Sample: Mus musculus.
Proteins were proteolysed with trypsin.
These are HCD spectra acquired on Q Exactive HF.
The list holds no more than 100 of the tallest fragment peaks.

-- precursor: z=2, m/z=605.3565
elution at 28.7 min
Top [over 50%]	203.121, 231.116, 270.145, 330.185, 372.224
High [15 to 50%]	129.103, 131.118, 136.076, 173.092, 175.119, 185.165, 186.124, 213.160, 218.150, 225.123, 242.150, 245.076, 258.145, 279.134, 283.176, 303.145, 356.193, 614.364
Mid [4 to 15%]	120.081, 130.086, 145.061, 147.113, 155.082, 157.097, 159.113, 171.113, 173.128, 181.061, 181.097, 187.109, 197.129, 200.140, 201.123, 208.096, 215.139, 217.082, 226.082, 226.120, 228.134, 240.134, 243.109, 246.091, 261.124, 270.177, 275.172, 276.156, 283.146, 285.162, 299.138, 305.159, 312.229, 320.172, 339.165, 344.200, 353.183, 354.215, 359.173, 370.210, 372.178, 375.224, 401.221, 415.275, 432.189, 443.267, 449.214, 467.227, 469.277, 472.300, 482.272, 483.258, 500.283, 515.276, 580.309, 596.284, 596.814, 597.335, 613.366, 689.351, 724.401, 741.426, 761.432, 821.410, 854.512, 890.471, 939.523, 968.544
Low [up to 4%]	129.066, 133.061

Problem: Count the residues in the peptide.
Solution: The peptide has 11 residues.

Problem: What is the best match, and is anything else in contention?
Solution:
1. LQNLQLQPGKA	90%

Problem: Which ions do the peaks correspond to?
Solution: y2-H2O = 200.140 | y2-NH3 = 201.123 | y2 = 218.150 | b2-NH3 = 225.123 | b2 = 242.150 | y3-NH3 = 258.145 | y3 = 275.172 | int(PGK) = 283.176 | b3-NH3 = 339.165 | y4-H2O = 354.215 | b3 = 356.193 | int(QLQ) = 370.210 | y4 = 372.224 | b4 = 469.277 | y5-NH3 = 483.258 | y5 = 500.283 | b5-NH3 = 580.309 | b5 = 597.335 | y6 = 613.366 | y7-NH3 = 724.401 | y7 = 741.426 | y8 = 854.512 | y9 = 968.544

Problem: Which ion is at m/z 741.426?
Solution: The signal at m/z 741.426 corresponds to y7, namely the last 7 residues (QLQPGKA), charge 1+.

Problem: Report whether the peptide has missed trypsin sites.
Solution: 1, after K10.

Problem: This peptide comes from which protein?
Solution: Sterol carrier protein 2 (Scp2, P32020), residues 535 to 545.